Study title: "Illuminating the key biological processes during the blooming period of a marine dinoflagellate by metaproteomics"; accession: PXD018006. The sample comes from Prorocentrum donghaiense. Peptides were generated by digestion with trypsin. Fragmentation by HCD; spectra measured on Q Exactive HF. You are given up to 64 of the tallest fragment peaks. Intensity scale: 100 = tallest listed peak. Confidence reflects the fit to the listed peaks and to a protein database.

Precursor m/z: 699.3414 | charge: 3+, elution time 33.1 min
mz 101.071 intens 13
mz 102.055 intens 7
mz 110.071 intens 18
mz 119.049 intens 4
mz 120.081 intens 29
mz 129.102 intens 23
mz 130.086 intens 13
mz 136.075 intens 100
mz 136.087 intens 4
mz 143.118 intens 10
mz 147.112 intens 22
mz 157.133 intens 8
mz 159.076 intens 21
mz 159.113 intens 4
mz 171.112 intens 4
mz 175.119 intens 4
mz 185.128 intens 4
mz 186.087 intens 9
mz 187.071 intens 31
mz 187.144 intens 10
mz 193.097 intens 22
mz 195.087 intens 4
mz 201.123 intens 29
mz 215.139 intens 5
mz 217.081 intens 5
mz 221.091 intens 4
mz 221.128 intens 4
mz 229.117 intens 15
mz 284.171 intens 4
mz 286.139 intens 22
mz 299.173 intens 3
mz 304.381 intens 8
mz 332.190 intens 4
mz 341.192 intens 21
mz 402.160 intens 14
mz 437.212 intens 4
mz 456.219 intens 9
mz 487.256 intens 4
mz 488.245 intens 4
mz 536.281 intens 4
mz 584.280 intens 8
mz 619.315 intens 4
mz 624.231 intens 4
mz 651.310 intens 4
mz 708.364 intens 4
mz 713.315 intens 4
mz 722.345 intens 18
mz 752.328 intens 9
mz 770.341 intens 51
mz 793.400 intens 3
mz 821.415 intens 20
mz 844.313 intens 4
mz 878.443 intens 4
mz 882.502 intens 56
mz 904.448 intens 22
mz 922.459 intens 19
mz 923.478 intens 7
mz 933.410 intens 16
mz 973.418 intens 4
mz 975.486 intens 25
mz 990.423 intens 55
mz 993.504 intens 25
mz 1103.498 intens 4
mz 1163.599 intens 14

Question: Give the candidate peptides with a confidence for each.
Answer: DAVIDHAVTAIGYGEQDGHK - 99%

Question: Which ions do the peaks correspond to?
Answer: 136.075 is imm(Y) | 990.423 is y9 | 770.341 is y7 | 187.071 is b2 | 201.123 is VT internal | 993.504 is b10 | 975.486 is b10-H2O | 129.102 is y1-H2O | 193.097 is GY-CO internal | 147.112 is y1 | 904.448 is b9-H2O | 286.139 is b3 | 159.076 is a2 | 341.192 is y3 | 821.415 is b8 | 922.459 is b9 | 110.071 is imm(H) | 722.345 is b7 | 933.410 is y8 | 229.117 is ID internal | 1163.599 is b12 | 130.086 is y1-NH3 | 101.071 is imm(Q) | 143.118 is AV-CO internal | 456.219 is y4 | 752.328 is y7-H2O | 157.133 is AI-CO internal | 584.280 is y5 | 102.055 is imm(E) | 1103.498 is y10 | 195.087 is GH internal | 284.171 is y2 | 171.112 is AV internal | 437.212 is IDHA internal | 713.315 is y6 | 221.091 is GY internal | 651.310 is b6 | 185.128 is AI internal | 488.245 is b10-H2O^2+

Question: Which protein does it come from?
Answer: Peptidase C1A papain C-terminal domain-containing protein (PCOR1329_LOCUS62280, A0ABN9VYB6, Prorocentrum cordatum), residues 299 to 318.

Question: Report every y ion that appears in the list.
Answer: y1, y2, y3, y4, y5, y6, y7, y8, y9 and y10.

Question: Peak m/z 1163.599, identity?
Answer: m/z 1163.599 is b12: the first 12 residues (DAVIDHAVTAIG), charge 1+.